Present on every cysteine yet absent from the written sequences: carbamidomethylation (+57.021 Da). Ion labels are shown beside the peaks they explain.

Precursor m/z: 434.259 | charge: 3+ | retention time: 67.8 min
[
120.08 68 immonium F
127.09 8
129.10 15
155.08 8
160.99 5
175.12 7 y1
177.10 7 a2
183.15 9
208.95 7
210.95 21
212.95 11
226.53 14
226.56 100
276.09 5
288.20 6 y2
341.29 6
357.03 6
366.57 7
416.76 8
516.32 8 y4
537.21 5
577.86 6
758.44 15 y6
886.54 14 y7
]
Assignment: FGPIKELDILR
How sure: almost certain, 99%
Calculated mass: 1299.7551 Da | Bond coverage: 5 of 10 | Neutral mass: 1299.755 Da | Order not fixed by the main ion series: F1-I4, E6-L7, D8-I9

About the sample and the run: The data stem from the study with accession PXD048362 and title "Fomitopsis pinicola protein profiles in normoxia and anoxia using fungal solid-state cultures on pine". Sample source (organism): Fomitopsis pinicola. The protease here was trypsin. Mass spectrometer used: Orbitrap Exploris 480.